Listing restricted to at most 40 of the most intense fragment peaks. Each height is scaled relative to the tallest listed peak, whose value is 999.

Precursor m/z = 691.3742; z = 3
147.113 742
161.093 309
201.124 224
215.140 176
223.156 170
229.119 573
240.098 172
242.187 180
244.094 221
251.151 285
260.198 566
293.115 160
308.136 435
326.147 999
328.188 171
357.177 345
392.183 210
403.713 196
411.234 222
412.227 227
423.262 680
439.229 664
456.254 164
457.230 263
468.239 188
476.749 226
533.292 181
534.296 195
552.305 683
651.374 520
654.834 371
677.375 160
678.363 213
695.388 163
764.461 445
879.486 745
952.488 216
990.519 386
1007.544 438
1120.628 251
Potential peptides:
#1 TSHLKQQELQDLVEYLK (confidence 0.99)
Chemical formula: C92H150N24O30
Calculated mass: 2071.0950 Da
Mass error: +2.8 ppm
Bond coverage: 13 of 16
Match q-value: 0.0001
Fragment annotation:
147.113 742 y1
161.093 309 a2
201.124 224 internal-DL-CO
215.140 176 unknown
223.156 170 internal-HL-CO
229.119 573 internal-DL
240.098 172 unknown
242.187 180 y2-H2O
244.094 221 internal-QD
251.151 285 internal-HL
260.198 566 y2
293.115 160 internal-EY
308.136 435 b3-H2O
326.147 999 b3
328.188 171 internal-DLV
357.177 345 internal-LQD
392.183 210 internal-VEY
403.713 196 b7-NH3^2+
411.234 222 a4
412.227 227 b7^2+
423.262 680 y3
439.229 664 b4
456.254 164 unknown
457.230 263 internal-DLVE
468.239 188 b8-NH3^2+
476.749 226 b8^2+
533.292 181 b9^2+
534.296 195 y4-H2O
552.305 683 y4
651.374 520 y5
654.834 371 b11^2+
677.375 160 b6-H2O
678.363 213 b6-NH3
695.388 163 b6
764.461 445 y6
879.486 745 y7
952.488 216 b8
990.519 386 y8-NH3
1007.544 438 y8
1120.628 251 y9

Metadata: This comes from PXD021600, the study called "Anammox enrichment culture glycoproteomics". The study covers Candidatus Kuenenia stuttgartensis and Candidatus Brocadia sapporoensis. Sample conditions: material: enrichment culture biomass. Peptides were generated by digestion with trypsin. Instrument: Q Exactive; fragmentation: HCD.